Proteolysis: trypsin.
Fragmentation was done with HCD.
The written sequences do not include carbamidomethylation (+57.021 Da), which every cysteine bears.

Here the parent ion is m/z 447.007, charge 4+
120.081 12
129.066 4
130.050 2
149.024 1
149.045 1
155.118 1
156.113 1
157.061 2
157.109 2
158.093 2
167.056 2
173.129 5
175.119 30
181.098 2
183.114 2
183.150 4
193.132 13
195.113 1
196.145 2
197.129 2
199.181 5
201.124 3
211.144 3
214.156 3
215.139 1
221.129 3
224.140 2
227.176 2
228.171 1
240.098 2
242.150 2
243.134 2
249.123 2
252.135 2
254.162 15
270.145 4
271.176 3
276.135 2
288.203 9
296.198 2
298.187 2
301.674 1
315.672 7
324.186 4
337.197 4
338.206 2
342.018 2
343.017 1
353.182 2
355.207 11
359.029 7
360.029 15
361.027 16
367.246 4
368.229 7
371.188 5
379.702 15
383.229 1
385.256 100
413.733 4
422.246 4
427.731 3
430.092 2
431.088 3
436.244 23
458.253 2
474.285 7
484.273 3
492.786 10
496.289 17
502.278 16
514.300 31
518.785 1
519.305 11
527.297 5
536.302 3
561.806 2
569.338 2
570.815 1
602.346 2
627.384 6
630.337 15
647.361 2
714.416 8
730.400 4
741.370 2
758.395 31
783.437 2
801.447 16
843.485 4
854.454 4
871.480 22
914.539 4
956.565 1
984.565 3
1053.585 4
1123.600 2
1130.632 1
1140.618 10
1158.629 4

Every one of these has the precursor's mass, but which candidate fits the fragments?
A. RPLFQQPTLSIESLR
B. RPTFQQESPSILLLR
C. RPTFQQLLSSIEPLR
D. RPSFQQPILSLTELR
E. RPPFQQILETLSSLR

Answer: C, RPTFQQLLSSIEPLR. A count of matched b and y ions gives 4 for A, 9 for B, 22 for C, 3 for D and 3 for E.

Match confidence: 0.99
Peak annotations: y3 385.26; y4 514.30; b6 758.40; y1 175.12; b7++ 436.24; b7 871.48; y4-H2O 496.29; y7 801.45; b4 502.28; b5 630.34; b6++ 379.70; b2 254.16; y3++ 193.13; imm(F) 120.08; b3 355.21; b10-H2O 1140.62; b8++ 492.79; y2 288.20; y6 714.42; b5++ 315.67; y3-NH3 368.23; a4 474.29; y5 627.38; b9-H2O++ 527.30; int. LS-CO 173.13; b6-NH3++ 371.19; int. LL-CO 199.18; y8 914.54; b10 1158.63; int. PL-CO 183.15; a6 730.40; b7-NH3 854.45; y3-H2O 367.25; b9-H2O 1053.59; a7 843.49; b3-H2O 337.20; b8 984.57; y2-NH3 271.18; int. LS 201.12; b9++ 536.30; b7-NH3++ 427.73; int. PL 211.14; int. TF-CO 221.13; b4-H2O 484.27; int. QL-CO 214.16; a5 602.35; int. LL 227.18; b6-NH3 741.37; y1-NH3 158.09; int. QL 242.15; int. IE 243.13; int. LS-H2O 183.11; y7-H2O 783.44; y10-H2O++ 569.34; int. TF 249.12; int. FQ 276.14; y1-H2O 157.11; int. IE-CO 215.14; b10-H2O++ 570.82; a10 1130.63; a8 956.57